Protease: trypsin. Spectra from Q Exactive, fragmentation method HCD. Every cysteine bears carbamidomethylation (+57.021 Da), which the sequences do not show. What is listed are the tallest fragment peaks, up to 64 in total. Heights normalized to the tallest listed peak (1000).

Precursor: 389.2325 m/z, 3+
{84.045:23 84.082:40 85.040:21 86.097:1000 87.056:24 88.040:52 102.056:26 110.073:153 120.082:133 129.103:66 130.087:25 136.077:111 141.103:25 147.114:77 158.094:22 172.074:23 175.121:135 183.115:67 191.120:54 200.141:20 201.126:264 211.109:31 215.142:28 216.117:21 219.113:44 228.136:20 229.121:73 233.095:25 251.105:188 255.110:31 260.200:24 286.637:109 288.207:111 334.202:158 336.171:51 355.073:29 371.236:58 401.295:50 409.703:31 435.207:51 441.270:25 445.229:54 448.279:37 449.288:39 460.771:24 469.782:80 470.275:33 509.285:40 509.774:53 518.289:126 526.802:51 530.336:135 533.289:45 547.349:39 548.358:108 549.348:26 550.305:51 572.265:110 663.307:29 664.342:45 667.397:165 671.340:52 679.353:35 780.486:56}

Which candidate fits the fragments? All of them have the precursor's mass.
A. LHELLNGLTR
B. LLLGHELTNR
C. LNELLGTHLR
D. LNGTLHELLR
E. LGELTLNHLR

Answer D: LNGTLHELLR. Match counts for b and y ions: 2 for A, 2 for B, 5 for C, 11 for D and 3 for E.

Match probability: 0.99
Assigned peaks: immonium E-H2O = 84.045, immonium L/I = 86.097, immonium N = 87.056, immonium E = 102.056, immonium H = 110.073, y1-NH3 = 158.094, internal-NG = 172.074, y1 = 175.121, a2 = 200.141, b2-NH3 = 211.109, internal-TL = 215.142, b2 = 228.136, y2 = 288.207, y5++ = 334.202, y3 = 401.295, y7++ = 441.270, y8-H2O++ = 460.771, y8++ = 469.782, y9-NH3++ = 518.289, y9++ = 526.802, y4 = 530.336, y5 = 667.397, y6 = 780.486